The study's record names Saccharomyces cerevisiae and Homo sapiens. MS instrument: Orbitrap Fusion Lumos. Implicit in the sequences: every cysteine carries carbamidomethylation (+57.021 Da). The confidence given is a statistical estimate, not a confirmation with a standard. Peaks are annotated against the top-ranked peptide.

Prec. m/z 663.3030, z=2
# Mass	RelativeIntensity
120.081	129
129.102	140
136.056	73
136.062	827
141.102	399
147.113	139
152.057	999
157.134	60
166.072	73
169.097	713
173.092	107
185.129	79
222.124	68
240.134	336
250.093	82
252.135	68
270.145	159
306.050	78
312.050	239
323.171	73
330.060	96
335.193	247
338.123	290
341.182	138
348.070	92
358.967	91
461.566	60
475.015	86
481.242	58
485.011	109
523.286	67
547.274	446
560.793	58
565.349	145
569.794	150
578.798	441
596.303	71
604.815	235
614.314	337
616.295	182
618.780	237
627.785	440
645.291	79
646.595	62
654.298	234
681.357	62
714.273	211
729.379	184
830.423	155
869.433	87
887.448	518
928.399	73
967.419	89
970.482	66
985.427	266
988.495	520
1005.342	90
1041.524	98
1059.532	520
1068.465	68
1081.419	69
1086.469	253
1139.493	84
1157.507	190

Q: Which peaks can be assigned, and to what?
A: 147.113 y1 +K | 335.193 y3 +ST | 547.274 y5 +PD | 714.273 y6 +S(+79.97) | 928.399 y8 +TI | 985.427 y9 +G | 1086.469 y10 +T | 1157.507 y11 +A | 627.785 y12(2+) +P | 169.097 b2 +AP | 240.134 b3 +A | 341.182 b4 +T | 129.102 y1-H2O | 616.295 y6-H3PO4 | 729.379 y7-H3PO4 | 830.423 y8-H3PO4 | 887.448 y9-H3PO4 | 967.419 y9-H2O | 988.495 y10-H3PO4 | 1068.465 y10-H2O | 1059.532 y11-H3PO4 | 1139.493 y11-H2O | 578.798 y12-H3PO4(2+) | 618.780 y12-H2O(2+) | 222.124 b3-H2O | 323.171 b4-H2O | 481.242 b6-H2O | 681.357 b8-H3PO4 | 141.102 a2 | 614.314 p-H3PO4(2+) | 654.298 p-H2O(2+) | 173.092 int AT | 252.135 int PAT-H2O | 270.145 int PAT

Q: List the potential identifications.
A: APATGTIS(+79.97)PDSTK
How sure: 99%

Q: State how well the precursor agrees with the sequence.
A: Expected m/z 663.3029; deviation +0.2 ppm.